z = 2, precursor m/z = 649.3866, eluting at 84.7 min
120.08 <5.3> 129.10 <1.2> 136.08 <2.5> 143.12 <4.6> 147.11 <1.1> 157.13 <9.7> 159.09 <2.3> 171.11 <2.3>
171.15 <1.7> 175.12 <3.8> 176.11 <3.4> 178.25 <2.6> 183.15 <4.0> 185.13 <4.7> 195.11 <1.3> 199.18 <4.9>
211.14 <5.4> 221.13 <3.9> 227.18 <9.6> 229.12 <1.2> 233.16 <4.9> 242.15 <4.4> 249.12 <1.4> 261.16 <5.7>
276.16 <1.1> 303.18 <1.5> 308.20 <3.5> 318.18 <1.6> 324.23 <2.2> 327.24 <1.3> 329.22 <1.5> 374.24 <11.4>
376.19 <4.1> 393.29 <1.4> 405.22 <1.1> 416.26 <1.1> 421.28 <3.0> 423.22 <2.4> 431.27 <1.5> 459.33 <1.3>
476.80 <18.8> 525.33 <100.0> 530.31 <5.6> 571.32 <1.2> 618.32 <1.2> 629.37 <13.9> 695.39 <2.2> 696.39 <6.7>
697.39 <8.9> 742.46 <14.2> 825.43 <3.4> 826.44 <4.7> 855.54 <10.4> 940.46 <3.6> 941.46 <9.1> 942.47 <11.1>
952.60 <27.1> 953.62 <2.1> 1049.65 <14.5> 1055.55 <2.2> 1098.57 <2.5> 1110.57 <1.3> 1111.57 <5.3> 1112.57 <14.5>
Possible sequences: {"FTPPLIVNIAGR": "very high, 99%"}
Mods: none; Chemical formula: C61H100N16O15; Theoretical neutral mass: 1296.7554 Da; Error: +2.5 ppm; Neutral mass: 1296.759 Da
Peaks accounted for: {"120.08": "imm F", "157.13": "int(IA-CO)", "175.12": "y1", "183.15": "int(PL-CO)", "185.13": "int(IA)", "195.11": "int(PP)", "199.18": "int(LI-CO)", "211.14": "int(PL)", "221.13": "a2", "227.18": "int(LI)", "242.15": "int(IAG)", "249.12": "b2", "303.18": "y3", "308.20": "int(PPL)", "318.18": "a3", "324.23": "int(PLI)", "416.26": "y4", "421.28": "int(PPLI)", "476.80": "y9^2", "525.33": "y10^2", "530.31": "y5", "629.37": "y6", "742.46": "y7", "855.54": "y8", "952.60": "y9", "1049.65": "y10"}

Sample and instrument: Organism: Moorella thermoacetica ATCC 39073. Experimental condition: strain: ATCC 39073. Protein digestion was performed with trypsin. Acquisition details: instrument Orbitrap Fusion Lumos, fragmentation HCD.